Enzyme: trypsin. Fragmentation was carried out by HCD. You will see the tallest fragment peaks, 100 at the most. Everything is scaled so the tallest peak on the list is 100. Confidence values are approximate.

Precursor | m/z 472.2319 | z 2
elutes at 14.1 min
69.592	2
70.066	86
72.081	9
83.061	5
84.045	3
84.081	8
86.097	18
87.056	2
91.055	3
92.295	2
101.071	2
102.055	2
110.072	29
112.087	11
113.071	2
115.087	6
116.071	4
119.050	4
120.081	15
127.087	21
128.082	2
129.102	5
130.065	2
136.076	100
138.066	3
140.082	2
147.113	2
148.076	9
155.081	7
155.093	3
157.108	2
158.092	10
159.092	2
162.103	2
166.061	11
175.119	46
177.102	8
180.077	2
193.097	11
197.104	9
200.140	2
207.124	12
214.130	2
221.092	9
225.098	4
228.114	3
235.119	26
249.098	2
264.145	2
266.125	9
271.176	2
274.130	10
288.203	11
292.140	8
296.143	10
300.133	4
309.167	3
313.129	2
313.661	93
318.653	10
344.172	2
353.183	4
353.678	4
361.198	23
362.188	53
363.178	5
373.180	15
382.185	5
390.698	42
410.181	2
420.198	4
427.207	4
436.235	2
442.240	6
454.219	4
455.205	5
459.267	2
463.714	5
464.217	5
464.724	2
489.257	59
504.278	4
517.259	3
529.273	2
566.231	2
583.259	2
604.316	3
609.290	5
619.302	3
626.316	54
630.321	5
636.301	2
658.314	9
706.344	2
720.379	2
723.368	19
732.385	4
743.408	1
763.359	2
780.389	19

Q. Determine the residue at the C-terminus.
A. R = arginine.

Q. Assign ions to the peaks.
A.
70.066,imm(P)
84.045,imm(Q-NH3)
101.071,imm(Q)
110.072,imm(H)
112.087,imm(R-NH3)
127.087,int. GP-CO
136.076,imm(Y)
155.081,int. GP
157.108,y1-H2O
158.092,y1-NH3
159.092,imm(W)
175.119,y1
193.097,a2
207.124,int. PH-CO
221.092,b2
235.119,int. PH
266.125,int. HQ
292.140,int. GPH
300.133,b3-H2O
313.661,y4++
344.172,y2-NH3
353.678,y5-NH3++
361.198,y2
362.188,y5++
363.178,int. PHQ
382.185,y6-NH3++
390.698,y6++
420.198,int. GPHQ
427.207,a4
455.205,b4
463.714,p-NH3++
464.217,p-NH3++ iso1
489.257,y3
566.231,b5-NH3
583.259,b5
609.290,y4-NH3
626.316,y4
706.344,y5-NH3
723.368,y5
763.359,y6-NH3
780.389,y6

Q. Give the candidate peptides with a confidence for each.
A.
* YGPHQWR	very strong

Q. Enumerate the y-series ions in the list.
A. y1, y2, y3, y4, y5 and y6.

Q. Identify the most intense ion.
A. For m/z 136.076, the assignment is imm(Y): the immonium ion of tyrosine.